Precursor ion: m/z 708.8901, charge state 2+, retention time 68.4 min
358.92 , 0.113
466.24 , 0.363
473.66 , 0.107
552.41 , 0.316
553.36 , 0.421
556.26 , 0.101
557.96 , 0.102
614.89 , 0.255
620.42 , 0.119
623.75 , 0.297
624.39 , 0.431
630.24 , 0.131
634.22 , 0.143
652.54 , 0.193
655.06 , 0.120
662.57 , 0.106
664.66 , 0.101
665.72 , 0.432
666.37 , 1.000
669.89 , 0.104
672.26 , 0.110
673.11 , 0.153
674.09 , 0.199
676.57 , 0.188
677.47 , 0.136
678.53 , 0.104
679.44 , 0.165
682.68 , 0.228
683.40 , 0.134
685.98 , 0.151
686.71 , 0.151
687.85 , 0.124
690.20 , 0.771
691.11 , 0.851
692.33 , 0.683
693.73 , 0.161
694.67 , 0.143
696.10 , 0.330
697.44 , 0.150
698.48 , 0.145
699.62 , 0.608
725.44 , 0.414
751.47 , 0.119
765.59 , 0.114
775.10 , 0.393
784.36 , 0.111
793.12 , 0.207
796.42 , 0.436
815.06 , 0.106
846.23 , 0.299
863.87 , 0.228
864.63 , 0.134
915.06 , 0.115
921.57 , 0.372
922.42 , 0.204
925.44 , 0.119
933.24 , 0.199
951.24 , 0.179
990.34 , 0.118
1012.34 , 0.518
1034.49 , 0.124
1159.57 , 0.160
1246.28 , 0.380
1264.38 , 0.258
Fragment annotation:
466.24 y4+
553.36 y5+
624.39 y6+
725.44 y7+
796.42 y8+
925.44 y9+
1012.34 y10+
1159.57 y11+
623.75 y12++
793.12 b8+
951.24 b10+
1264.38 b13+
674.09 b7-H2O+
846.23 b9-H2O+
933.24 b10-H2O+
1034.49 b11-H2O+
699.62 precursor-H2O++
Suggested sequence: GLSFSEATASTLVK[Label:13C(6)]
Certainty: very strong
PTMs: a heavy SILAC label on K14; Chemical formula: C56[13C]6H103N15O22; Monoisotopic mass: 1415.7603 Da; Intensity explained: 33%; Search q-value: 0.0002; Protein: Gamma-adducin (Add3, Q9QYB5); Neutral mass: 1415.766 Da; Residues the ladder does not order: G1-L2, T11-V13

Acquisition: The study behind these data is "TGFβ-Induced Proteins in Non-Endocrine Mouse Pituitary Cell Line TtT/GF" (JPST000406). This sample is of Mus musculus origin. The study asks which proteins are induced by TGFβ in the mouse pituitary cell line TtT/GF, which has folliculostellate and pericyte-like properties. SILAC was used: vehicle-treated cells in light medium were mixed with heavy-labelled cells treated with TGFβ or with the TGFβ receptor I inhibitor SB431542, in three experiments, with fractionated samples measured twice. Conditions of this sample: strain: TtT/GF; material: cultured cells; silac mix: vehicle (light) and SB431542 TGFβ receptor I inhibitor (heavy); fraction: fraction 13. The peptides come from proteins digested with trypsin. The instrument used was LTQ Orbitrap. Fragment masses are of low resolution, good to about 0.5 m/z.